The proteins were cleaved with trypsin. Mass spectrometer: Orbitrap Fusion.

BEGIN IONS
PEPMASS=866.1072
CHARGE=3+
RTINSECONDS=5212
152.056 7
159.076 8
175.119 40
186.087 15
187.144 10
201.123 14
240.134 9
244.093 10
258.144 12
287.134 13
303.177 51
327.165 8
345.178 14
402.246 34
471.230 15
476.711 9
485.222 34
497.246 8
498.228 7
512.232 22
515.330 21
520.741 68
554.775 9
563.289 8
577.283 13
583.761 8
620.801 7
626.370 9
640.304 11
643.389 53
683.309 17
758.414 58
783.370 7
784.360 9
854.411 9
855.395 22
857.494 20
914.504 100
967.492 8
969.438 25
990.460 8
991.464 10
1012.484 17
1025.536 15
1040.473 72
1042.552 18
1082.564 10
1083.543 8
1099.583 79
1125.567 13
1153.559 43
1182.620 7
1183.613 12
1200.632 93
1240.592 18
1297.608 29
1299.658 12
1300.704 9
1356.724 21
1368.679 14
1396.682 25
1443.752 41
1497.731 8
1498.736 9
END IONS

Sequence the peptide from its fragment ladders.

The precursor's neutral mass is 2595.300 Da, given m/z 866.1072 and charge 3+.

With water plus a proton (19.018) as the starting point, the y ladder from the C-terminus reads:
y1 175.119: +156.101 = R
y2 303.177: +128.058 = Q
y3 402.246: +99.069 = V
y4 515.330: +113.084 = L/I
y5 643.389: +128.059 = Q
y6 758.414: +115.025 = D
y(n) 914.504: +156.090 = possibly R, or G + V
y(n) 1099.583: +185.079 = possibly A + N, or G + Q
y(n) 1200.632: +101.049 = T
y(n) 1356.724: +156.092 = possibly R, or G + V
y(n) 1443.752: +87.028 = S
MH+ exceeds the last y ion by 1152.56, corresponding to a gap that this step does not resolve

Beginning at a proton (1.007), read the b ions from the N-terminus:
b(n) 471.230: +470.223 = a gap that this step does not resolve
b(n) 683.309: +212.079 = possibly D + P
b(n) 784.360: +101.051 = T
b(n) 855.395: +71.035 = A
b(n) 969.438: +114.043 = N
b(n) 1040.473: +71.035 = A
b(n) 1153.559: +113.086 = L/I
b(n) 1240.592: +87.033 = S
b(n) 1297.608: +57.016 = G
b(n) 1396.682: +99.074 = V
b(n) 1497.731: +101.049 = T

What the steps support is (470.223 Da)(212.079 Da)TANALSGVT(185.079 Da)(156.090 Da)DQLVQR; they leave the rest open. Any L could be I.

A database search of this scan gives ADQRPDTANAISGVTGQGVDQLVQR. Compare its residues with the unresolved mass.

470.223 Da is ADQR, whose residues add up to 470.224.
212.079 Da is PD, whose residues add up to 212.080.
185.079 Da is GQ, whose residues add up to 185.080.
156.090 Da is GV, whose residues add up to 156.090.
Whole peptide: calculated 2595.300 Da, measured 2595.300.

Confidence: 0.99
Ion assignments: {"159.076": "a2", "175.119": "y1", "186.087": "int. AN", "201.123": "int. IS", "240.134": "int. ISG-H2O", "244.093": "int. DQ", "258.144": "int. ISG", "287.134": "a3", "303.177": "y2", "345.178": "int. SGVT", "402.246": "y3", "471.230": "b4", "476.711": "b9-NH3 2+", "485.222": "b9 2+", "497.246": "int. DQRP", "512.232": "b10-NH3 2+", "515.330": "y4", "520.741": "b10 2+", "577.283": "b11 2+", "620.801": "b12 2+", "640.304": "b13-H2O 2+", "643.389": "y5", "683.309": "b6", "758.414": "y6", "784.360": "b7", "855.395": "b8", "914.504": "y8", "969.438": "b9", "1012.484": "a10", "1025.536": "y9-NH3", "1040.473": "b10", "1082.564": "y10-NH3", "1099.583": "y10", "1125.567": "a11", "1153.559": "b11", "1182.620": "y11-H2O", "1183.613": "y11-NH3", "1200.632": "y11", "1240.592": "b12", "1297.608": "b13", "1356.724": "y13", "1368.679": "a14", "1396.682": "b14", "1443.752": "y14", "1497.731": "b15", "1498.736": "b15 iso1"}